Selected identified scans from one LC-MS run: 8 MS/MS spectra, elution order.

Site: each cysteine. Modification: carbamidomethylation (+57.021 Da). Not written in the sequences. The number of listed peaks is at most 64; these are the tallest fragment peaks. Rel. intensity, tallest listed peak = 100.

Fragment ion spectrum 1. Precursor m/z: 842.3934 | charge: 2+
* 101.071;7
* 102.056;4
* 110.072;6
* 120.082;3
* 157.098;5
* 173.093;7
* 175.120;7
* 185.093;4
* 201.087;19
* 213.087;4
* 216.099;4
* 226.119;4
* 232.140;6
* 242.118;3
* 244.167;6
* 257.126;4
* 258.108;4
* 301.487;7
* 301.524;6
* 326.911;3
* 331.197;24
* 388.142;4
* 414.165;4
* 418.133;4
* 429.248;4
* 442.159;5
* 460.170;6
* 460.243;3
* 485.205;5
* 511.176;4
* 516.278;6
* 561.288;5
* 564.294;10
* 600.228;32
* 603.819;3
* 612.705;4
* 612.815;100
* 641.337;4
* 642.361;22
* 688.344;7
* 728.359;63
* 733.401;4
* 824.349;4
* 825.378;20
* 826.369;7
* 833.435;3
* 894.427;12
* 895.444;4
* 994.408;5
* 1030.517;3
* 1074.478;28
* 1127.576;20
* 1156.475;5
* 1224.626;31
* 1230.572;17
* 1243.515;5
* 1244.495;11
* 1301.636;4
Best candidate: AEGSDPPGGNAAVTEPSK (fairly confident)
Calculated mass: 1682.7748 Da
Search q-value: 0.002
Marked peaks:
* 101.071;7 (?)
* 102.056;4 (Imm-E)
* 110.072;6 (?)
* 120.082;3 (?)
* 157.098;5 (?)
* 173.093;7 (a2)
* 175.120;7 (?)
* 185.093;4 (?)
* 201.087;19 (b2)
* 213.087;4 (?)
* 216.099;4 (?)
* 226.119;4 (?)
* 232.140;6 (?)
* 242.118;3 (?)
* 244.167;6 (?)
* 257.126;4 (int NAA)
* 258.108;4 (b3)
* 301.487;7 (?)
* 301.524;6 (?)
* 326.911;3 (?)
* 331.197;24 (y3)
* 388.142;4 (?)
* 414.165;4 (?)
* 418.133;4 (?)
* 429.248;4 (?)
* 442.159;5 (b5-H2O)
* 460.170;6 (b5)
* 460.243;3 (y4)
* 485.205;5 (?)
* 511.176;4 (?)
* 516.278;6 (?)
* 561.288;5 (y5)
* 564.294;10 (y12^2)
* 600.228;32 (?)
* 603.819;3 (y13-H2O^2)
* 612.705;4 (?)
* 612.815;100 (y13^2)
* 641.337;4 (?)
* 642.361;22 (?)
* 688.344;7 (?)
* 728.359;63 (?)
* 733.401;4 (?)
* 824.349;4 (?)
* 825.378;20 (?)
* 826.369;7 (?)
* 833.435;3 (?)
* 894.427;12 (?)
* 895.444;4 (?)
* 994.408;5 (?)
* 1030.517;3 (y11)
* 1074.478;28 (?)
* 1127.576;20 (y12)
* 1156.475;5 (?)
* 1224.626;31 (y13)
* 1230.572;17 (?)
* 1243.515;5 (?)
* 1244.495;11 (?)
* 1301.636;4 (?)

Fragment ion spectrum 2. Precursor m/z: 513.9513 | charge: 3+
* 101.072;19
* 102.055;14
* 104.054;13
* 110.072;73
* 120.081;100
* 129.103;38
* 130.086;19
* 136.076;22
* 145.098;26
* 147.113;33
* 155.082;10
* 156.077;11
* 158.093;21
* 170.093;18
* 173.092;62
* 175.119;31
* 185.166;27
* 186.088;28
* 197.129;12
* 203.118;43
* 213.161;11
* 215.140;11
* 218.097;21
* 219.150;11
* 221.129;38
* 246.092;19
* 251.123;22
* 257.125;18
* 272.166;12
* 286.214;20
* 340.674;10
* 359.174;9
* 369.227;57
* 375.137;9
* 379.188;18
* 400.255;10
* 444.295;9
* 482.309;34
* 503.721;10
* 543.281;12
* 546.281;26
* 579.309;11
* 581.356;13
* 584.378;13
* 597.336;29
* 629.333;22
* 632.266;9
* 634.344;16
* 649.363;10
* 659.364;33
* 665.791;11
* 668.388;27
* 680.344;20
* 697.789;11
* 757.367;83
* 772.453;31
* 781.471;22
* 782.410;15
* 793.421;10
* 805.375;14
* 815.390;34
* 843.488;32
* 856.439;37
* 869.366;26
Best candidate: TFFNLGLLCIVSR (fairly confident)
Calculated mass: 1538.8279 Da
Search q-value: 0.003
Marked peaks:
* 101.072;19 (?)
* 102.055;14 (?)
* 104.054;13 (?)
* 110.072;73 (?)
* 120.081;100 (Imm-F)
* 129.103;38 (?)
* 130.086;19 (?)
* 136.076;22 (?)
* 145.098;26 (?)
* 147.113;33 (?)
* 155.082;10 (?)
* 156.077;11 (?)
* 158.093;21 (y1-NH3)
* 170.093;18 (?)
* 173.092;62 (?)
* 175.119;31 (y1)
* 185.166;27 (?)
* 186.088;28 (?)
* 197.129;12 (?)
* 203.118;43 (?)
* 213.161;11 (?)
* 215.140;11 (?)
* 218.097;21 (?)
* 219.150;11 (?)
* 221.129;38 (a2)
* 246.092;19 (?)
* 251.123;22 (?)
* 257.125;18 (?)
* 272.166;12 (?)
* 286.214;20 (?)
* 340.674;10 (?)
* 359.174;9 (?)
* 369.227;57 (?)
* 375.137;9 (?)
* 379.188;18 (?)
* 400.255;10 (?)
* 444.295;9 (?)
* 482.309;34 (?)
* 503.721;10 (?)
* 543.281;12 (?)
* 546.281;26 (?)
* 579.309;11 (?)
* 581.356;13 (?)
* 584.378;13 (?)
* 597.336;29 (?)
* 629.333;22 (?)
* 632.266;9 (?)
* 634.344;16 (y5)
* 649.363;10 (?)
* 659.364;33 (?)
* 665.791;11 (?)
* 668.388;27 (?)
* 680.344;20 (b6)
* 697.789;11 (?)
* 757.367;83 (?)
* 772.453;31 (?)
* 781.471;22 (?)
* 782.410;15 (?)
* 793.421;10 (b7)
* 805.375;14 (?)
* 815.390;34 (?)
* 843.488;32 (y7-NH3)
* 856.439;37 (?)
* 869.366;26 (?)
Probable second peptide in the scan: TAVCDIPPR (2+), giving b2 173.092, y3 369.227, y4 482.309, y5 597.336, y6 757.367, y7 856.439

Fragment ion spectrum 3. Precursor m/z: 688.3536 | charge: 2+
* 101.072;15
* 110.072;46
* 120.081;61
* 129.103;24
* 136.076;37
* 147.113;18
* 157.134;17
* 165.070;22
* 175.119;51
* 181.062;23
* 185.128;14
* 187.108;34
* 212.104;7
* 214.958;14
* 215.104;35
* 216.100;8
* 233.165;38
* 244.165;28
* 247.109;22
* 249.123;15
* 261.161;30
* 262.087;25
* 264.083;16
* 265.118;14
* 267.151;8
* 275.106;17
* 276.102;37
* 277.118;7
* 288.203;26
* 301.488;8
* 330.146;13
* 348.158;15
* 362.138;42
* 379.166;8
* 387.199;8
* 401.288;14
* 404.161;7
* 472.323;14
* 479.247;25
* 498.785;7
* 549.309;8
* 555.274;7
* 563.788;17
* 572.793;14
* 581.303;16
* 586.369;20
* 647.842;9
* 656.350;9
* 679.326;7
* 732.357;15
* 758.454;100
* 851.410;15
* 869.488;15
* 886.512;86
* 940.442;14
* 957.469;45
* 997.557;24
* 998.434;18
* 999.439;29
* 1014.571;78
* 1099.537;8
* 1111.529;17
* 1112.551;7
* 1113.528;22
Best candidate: DVM(+15.99)QQATNAILR (confident)
Calculated mass: 1374.6925 Da
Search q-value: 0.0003
Marked peaks:
* 101.072;15 (Imm-Q)
* 110.072;46 (?)
* 120.081;61 (?)
* 129.103;24 (?)
* 136.076;37 (?)
* 147.113;18 (?)
* 157.134;17 (?)
* 165.070;22 (?)
* 175.119;51 (y1)
* 181.062;23 (?)
* 185.128;14 (?)
* 187.108;34 (a2)
* 212.104;7 (?)
* 214.958;14 (?)
* 215.104;35 (b2)
* 216.100;8 (?)
* 233.165;38 (?)
* 244.165;28 (?)
* 247.109;22 (?)
* 249.123;15 (?)
* 261.161;30 (?)
* 262.087;25 (?)
* 264.083;16 (?)
* 265.118;14 (?)
* 267.151;8 (?)
* 275.106;17 (?)
* 276.102;37 (?)
* 277.118;7 (?)
* 288.203;26 (y2)
* 301.488;8 (?)
* 330.146;13 (?)
* 348.158;15 (?)
* 362.138;42 (b3)
* 379.166;8 (?)
* 387.199;8 (?)
* 401.288;14 (y3)
* 404.161;7 (int M(+15.99)QQ)
* 472.323;14 (y4)
* 479.247;25 (?)
* 498.785;7 (y9-H2O^2)
* 549.309;8 (y10-CH4SO^2)
* 555.274;7 (?)
* 563.788;17 (?)
* 572.793;14 (y10-NH3^2)
* 581.303;16 (y10^2)
* 586.369;20 (y5)
* 647.842;9 (?)
* 656.350;9 (?)
* 679.326;7 (?)
* 732.357;15 (?)
* 758.454;100 (y7)
* 851.410;15 (?)
* 869.488;15 (y8-NH3)
* 886.512;86 (y8)
* 940.442;14 (?)
* 957.469;45 (?)
* 997.557;24 (?)
* 998.434;18 (?)
* 999.439;29 (?)
* 1014.571;78 (y9)
* 1099.537;8 (?)
* 1111.529;17 (?)
* 1112.551;7 (?)
* 1113.528;22 (?)

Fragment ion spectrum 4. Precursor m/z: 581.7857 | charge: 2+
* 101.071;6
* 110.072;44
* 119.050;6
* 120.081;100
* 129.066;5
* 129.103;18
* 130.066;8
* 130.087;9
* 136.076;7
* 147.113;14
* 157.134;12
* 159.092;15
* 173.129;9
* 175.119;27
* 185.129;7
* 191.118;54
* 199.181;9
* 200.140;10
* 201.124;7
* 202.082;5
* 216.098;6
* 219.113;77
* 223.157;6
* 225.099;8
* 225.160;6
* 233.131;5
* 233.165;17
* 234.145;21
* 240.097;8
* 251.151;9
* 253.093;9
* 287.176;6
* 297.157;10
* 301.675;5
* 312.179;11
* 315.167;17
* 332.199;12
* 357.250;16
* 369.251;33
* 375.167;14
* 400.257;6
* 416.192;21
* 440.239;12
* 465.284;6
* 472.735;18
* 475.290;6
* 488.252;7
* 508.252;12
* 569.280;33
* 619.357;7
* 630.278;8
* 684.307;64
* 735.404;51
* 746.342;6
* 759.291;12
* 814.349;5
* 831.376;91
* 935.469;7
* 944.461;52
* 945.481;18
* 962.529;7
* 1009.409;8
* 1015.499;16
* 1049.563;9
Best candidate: FALFDEQHR (confident)
Calculated mass: 1161.5567 Da
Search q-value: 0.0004
Marked peaks:
* 101.071;6 (Imm-Q)
* 110.072;44 (Imm-H)
* 119.050;6 (?)
* 120.081;100 (Imm-F)
* 129.066;5 (?)
* 129.103;18 (?)
* 130.066;8 (?)
* 130.087;9 (?)
* 136.076;7 (?)
* 147.113;14 (?)
* 157.134;12 (int AL-CO)
* 159.092;15 (?)
* 173.129;9 (?)
* 175.119;27 (y1)
* 185.129;7 (int AL)
* 191.118;54 (a2)
* 199.181;9 (?)
* 200.140;10 (?)
* 201.124;7 (?)
* 202.082;5 (?)
* 216.098;6 (?)
* 219.113;77 (b2)
* 223.157;6 (?)
* 225.099;8 (?)
* 225.160;6 (?)
* 233.131;5 (?)
* 233.165;17 (?)
* 234.145;21 (?)
* 240.097;8 (?)
* 251.151;9 (?)
* 253.093;9 (?)
* 287.176;6 (?)
* 297.157;10 (?)
* 301.675;5 (?)
* 312.179;11 (y2)
* 315.167;17 (?)
* 332.199;12 (b3)
* 357.250;16 (?)
* 369.251;33 (?)
* 375.167;14 (?)
* 400.257;6 (?)
* 416.192;21 (y6^2)
* 440.239;12 (y3)
* 465.284;6 (?)
* 472.735;18 (y7^2)
* 475.290;6 (?)
* 488.252;7 (?)
* 508.252;12 (y8^2)
* 569.280;33 (y4)
* 619.357;7 (?)
* 630.278;8 (?)
* 684.307;64 (y5)
* 735.404;51 (?)
* 746.342;6 (?)
* 759.291;12 (?)
* 814.349;5 (y6-NH3)
* 831.376;91 (y6)
* 935.469;7 (?)
* 944.461;52 (y7)
* 945.481;18 (?)
* 962.529;7 (?)
* 1009.409;8 (?)
* 1015.499;16 (y8)
* 1049.563;9 (?)

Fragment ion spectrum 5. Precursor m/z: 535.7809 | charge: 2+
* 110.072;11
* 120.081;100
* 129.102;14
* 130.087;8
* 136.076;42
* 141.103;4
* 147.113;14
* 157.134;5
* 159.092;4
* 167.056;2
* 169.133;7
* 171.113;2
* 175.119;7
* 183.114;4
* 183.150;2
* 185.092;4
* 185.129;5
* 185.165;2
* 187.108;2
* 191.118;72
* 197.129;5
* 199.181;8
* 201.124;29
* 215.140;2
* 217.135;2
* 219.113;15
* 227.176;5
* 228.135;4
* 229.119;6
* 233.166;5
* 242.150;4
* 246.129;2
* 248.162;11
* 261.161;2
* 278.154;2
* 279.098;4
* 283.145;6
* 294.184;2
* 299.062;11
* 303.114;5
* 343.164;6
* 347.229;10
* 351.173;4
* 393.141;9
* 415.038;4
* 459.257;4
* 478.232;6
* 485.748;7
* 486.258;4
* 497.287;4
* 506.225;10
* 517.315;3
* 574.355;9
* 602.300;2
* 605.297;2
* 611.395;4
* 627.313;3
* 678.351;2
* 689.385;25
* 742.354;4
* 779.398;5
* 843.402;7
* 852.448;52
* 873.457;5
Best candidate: AFYDNLVTK (confident)
Calculated mass: 1069.5444 Da
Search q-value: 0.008
Marked peaks:
* 110.072;11 (?)
* 120.081;100 (Imm-F)
* 129.102;14 (y1-H2O)
* 130.087;8 (y1-NH3)
* 136.076;42 (Imm-Y)
* 141.103;4 (?)
* 147.113;14 (y1)
* 157.134;5 (?)
* 159.092;4 (?)
* 167.056;2 (?)
* 169.133;7 (?)
* 171.113;2 (?)
* 175.119;7 (?)
* 183.114;4 (int VT-H2O)
* 183.150;2 (?)
* 185.092;4 (?)
* 185.129;5 (?)
* 185.165;2 (?)
* 187.108;2 (?)
* 191.118;72 (a2)
* 197.129;5 (?)
* 199.181;8 (?)
* 201.124;29 (int VT)
* 215.140;2 (?)
* 217.135;2 (?)
* 219.113;15 (b2)
* 227.176;5 (?)
* 228.135;4 (int NL)
* 229.119;6 (?)
* 233.166;5 (?)
* 242.150;4 (?)
* 246.129;2 (?)
* 248.162;11 (y2)
* 261.161;2 (?)
* 278.154;2 (?)
* 279.098;4 (int YD)
* 283.145;6 (?)
* 294.184;2 (?)
* 299.062;11 (?)
* 303.114;5 (?)
* 343.164;6 (int DNL)
* 347.229;10 (y3)
* 351.173;4 (?)
* 393.141;9 (int YDN)
* 415.038;4 (?)
* 459.257;4 (?)
* 478.232;6 (?)
* 485.748;7 (?)
* 486.258;4 (?)
* 497.287;4 (?)
* 506.225;10 (int YDNL)
* 517.315;3 (?)
* 574.355;9 (y5)
* 602.300;2 (?)
* 605.297;2 (?)
* 611.395;4 (?)
* 627.313;3 (?)
* 678.351;2 (?)
* 689.385;25 (y6)
* 742.354;4 (?)
* 779.398;5 (?)
* 843.402;7 (?)
* 852.448;52 (y7)
* 873.457;5 (?)

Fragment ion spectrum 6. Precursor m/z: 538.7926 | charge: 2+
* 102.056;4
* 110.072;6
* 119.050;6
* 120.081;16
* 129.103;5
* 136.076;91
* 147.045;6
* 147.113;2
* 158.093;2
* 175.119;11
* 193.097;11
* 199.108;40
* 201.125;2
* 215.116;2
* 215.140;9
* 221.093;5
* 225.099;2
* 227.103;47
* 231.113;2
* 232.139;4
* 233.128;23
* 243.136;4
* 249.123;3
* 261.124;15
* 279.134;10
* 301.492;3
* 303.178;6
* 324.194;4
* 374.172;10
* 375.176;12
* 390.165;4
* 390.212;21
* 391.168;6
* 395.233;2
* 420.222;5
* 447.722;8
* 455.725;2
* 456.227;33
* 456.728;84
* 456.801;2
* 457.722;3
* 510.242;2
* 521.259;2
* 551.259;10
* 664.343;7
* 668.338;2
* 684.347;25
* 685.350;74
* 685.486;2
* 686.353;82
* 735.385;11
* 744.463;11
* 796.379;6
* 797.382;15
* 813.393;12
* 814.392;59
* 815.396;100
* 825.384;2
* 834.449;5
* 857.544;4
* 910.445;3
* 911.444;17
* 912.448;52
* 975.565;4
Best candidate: ELVALMSASR (fairly confident)
Calculated mass: 1075.5696 Da
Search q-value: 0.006
Marked peaks:
* 102.056;4 (a1)
* 110.072;6 (?)
* 119.050;6 (?)
* 120.081;16 (?)
* 129.103;5 (?)
* 136.076;91 (?)
* 147.045;6 (?)
* 147.113;2 (?)
* 158.093;2 (y1-NH3)
* 175.119;11 (y1)
* 193.097;11 (?)
* 199.108;40 (?)
* 201.125;2 (?)
* 215.116;2 (?)
* 215.140;9 (a2)
* 221.093;5 (?)
* 225.099;2 (?)
* 227.103;47 (?)
* 231.113;2 (?)
* 232.139;4 (?)
* 233.128;23 (?)
* 243.136;4 (b2)
* 249.123;3 (?)
* 261.124;15 (?)
* 279.134;10 (?)
* 301.492;3 (?)
* 303.178;6 (?)
* 324.194;4 (b3-H2O)
* 374.172;10 (?)
* 375.176;12 (?)
* 390.165;4 (?)
* 390.212;21 (?)
* 391.168;6 (?)
* 395.233;2 (b4-H2O)
* 420.222;5 (y4)
* 447.722;8 (?)
* 455.725;2 (?)
* 456.227;33 (?)
* 456.728;84 (?)
* 456.801;2 (?)
* 457.722;3 (?)
* 510.242;2 (?)
* 521.259;2 (?)
* 551.259;10 (y5)
* 664.343;7 (y6)
* 668.338;2 (?)
* 684.347;25 (?)
* 685.350;74 (?)
* 685.486;2 (?)
* 686.353;82 (?)
* 735.385;11 (y7)
* 744.463;11 (?)
* 796.379;6 (?)
* 797.382;15 (?)
* 813.393;12 (?)
* 814.392;59 (?)
* 815.396;100 (?)
* 825.384;2 (?)
* 834.449;5 (y8)
* 857.544;4 (?)
* 910.445;3 (?)
* 911.444;17 (?)
* 912.448;52 (?)
* 975.565;4 (?)

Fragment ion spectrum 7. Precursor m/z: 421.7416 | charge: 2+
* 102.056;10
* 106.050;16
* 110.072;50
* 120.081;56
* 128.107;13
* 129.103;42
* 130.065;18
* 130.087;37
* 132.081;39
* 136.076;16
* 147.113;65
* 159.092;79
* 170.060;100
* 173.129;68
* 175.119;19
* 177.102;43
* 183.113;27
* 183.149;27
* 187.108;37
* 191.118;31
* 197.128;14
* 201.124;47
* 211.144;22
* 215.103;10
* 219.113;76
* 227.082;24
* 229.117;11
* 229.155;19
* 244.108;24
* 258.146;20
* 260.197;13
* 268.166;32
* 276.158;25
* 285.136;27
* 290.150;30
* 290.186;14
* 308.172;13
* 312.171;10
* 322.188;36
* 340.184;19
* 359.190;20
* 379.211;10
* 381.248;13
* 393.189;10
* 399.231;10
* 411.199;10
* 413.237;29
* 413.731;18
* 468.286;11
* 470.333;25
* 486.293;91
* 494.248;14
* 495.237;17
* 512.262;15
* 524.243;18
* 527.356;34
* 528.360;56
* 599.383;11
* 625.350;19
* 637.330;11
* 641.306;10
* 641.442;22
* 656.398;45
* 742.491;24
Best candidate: WGIPIEK (confident)
Calculated mass: 841.4698 Da
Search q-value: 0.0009
Marked peaks:
* 102.056;10 (Imm-E)
* 106.050;16 (?)
* 110.072;50 (?)
* 120.081;56 (?)
* 128.107;13 (?)
* 129.103;42 (y1-H2O)
* 130.065;18 (?)
* 130.087;37 (y1-NH3)
* 132.081;39 (?)
* 136.076;16 (?)
* 147.113;65 (y1)
* 159.092;79 (Imm-W)
* 170.060;100 (?)
* 173.129;68 (?)
* 175.119;19 (?)
* 177.102;43 (?)
* 183.113;27 (?)
* 183.149;27 (?)
* 187.108;37 (?)
* 191.118;31 (?)
* 197.128;14 (?)
* 201.124;47 (?)
* 211.144;22 (?)
* 215.103;10 (?)
* 219.113;76 (?)
* 227.082;24 (?)
* 229.117;11 (?)
* 229.155;19 (?)
* 244.108;24 (b2)
* 258.146;20 (y2-H2O)
* 260.197;13 (?)
* 268.166;32 (int GIP)
* 276.158;25 (y2)
* 285.136;27 (?)
* 290.150;30 (?)
* 290.186;14 (?)
* 308.172;13 (?)
* 312.171;10 (?)
* 322.188;36 (?)
* 340.184;19 (int PIE)
* 359.190;20 (?)
* 379.211;10 (?)
* 381.248;13 (int GIPI)
* 393.189;10 (?)
* 399.231;10 (?)
* 411.199;10 (?)
* 413.237;29 (?)
* 413.731;18 (?)
* 468.286;11 (y4-H2O)
* 470.333;25 (?)
* 486.293;91 (y4)
* 494.248;14 (?)
* 495.237;17 (?)
* 512.262;15 (?)
* 524.243;18 (?)
* 527.356;34 (?)
* 528.360;56 (?)
* 599.383;11 (y5)
* 625.350;19 (?)
* 637.330;11 (?)
* 641.306;10 (?)
* 641.442;22 (?)
* 656.398;45 (y6)
* 742.491;24 (?)

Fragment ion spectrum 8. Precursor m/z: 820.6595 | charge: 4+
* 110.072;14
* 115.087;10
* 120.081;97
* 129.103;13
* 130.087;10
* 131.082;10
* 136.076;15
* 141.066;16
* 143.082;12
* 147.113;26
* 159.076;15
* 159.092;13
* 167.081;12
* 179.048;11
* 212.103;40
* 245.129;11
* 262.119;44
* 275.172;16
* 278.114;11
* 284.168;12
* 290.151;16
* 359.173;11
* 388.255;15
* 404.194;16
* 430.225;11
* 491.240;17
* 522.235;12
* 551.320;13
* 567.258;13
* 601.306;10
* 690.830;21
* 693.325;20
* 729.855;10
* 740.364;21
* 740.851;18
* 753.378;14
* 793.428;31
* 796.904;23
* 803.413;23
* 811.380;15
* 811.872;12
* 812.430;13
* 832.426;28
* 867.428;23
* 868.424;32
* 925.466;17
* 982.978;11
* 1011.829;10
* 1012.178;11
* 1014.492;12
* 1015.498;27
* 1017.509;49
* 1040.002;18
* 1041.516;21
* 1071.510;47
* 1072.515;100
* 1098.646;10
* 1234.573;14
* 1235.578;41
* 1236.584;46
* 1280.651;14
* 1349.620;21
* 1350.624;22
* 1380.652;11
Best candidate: ASAPGQAHPSLAINDWALVGGHESGTTAAEVHK (fairly confident)
Calculated mass: 3278.6069 Da
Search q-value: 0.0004
Marked peaks:
* 110.072;14 (Imm-H)
* 115.087;10 (?)
* 120.081;97 (?)
* 129.103;13 (y1-H2O)
* 130.087;10 (y1-NH3)
* 131.082;10 (a2)
* 136.076;15 (?)
* 141.066;16 (b2-H2O)
* 143.082;12 (?)
* 147.113;26 (y1)
* 159.076;15 (b2)
* 159.092;13 (Imm-W)
* 167.081;12 (?)
* 179.048;11 (?)
* 212.103;40 (b3-H2O)
* 245.129;11 (?)
* 262.119;44 (?)
* 275.172;16 (?)
* 278.114;11 (?)
* 284.168;12 (y2)
* 290.151;16 (?)
* 359.173;11 (?)
* 388.255;15 (?)
* 404.194;16 (?)
* 430.225;11 (?)
* 491.240;17 (int PGQAH)
* 522.235;12 (?)
* 551.320;13 (?)
* 567.258;13 (?)
* 601.306;10 (?)
* 690.830;21 (y14^2)
* 693.325;20 (?)
* 729.855;10 (?)
* 740.364;21 (y15^2)
* 740.851;18 (?)
* 753.378;14 (?)
* 793.428;31 (?)
* 796.904;23 (y16^2)
* 803.413;23 (?)
* 811.380;15 (?)
* 811.872;12 (?)
* 812.430;13 (?)
* 832.426;28 (y17^2)
* 867.428;23 (?)
* 868.424;32 (?)
* 925.466;17 (y18^2)
* 982.978;11 (y19^2)
* 1011.829;10 (?)
* 1012.178;11 (?)
* 1014.492;12 (?)
* 1015.498;27 (?)
* 1017.509;49 (b11)
* 1040.002;18 (y20^2)
* 1041.516;21 (?)
* 1071.510;47 (?)
* 1072.515;100 (?)
* 1098.646;10 (?)
* 1234.573;14 (?)
* 1235.578;41 (?)
* 1236.584;46 (?)
* 1280.651;14 (y25^2)
* 1349.620;21 (?)
* 1350.624;22 (?)
* 1380.652;11 (y14)

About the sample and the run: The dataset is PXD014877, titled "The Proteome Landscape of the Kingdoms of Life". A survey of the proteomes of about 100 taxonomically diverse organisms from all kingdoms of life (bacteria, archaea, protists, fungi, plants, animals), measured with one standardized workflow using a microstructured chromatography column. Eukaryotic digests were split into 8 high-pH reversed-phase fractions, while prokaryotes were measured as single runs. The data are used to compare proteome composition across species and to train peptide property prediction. Conditions of this sample: organism: Gallus gallus; fraction: high-pH fraction 7. Enzyme used for proteolysis: trypsin. The spectra come from Q Exactive, and fragmentation was by HCD.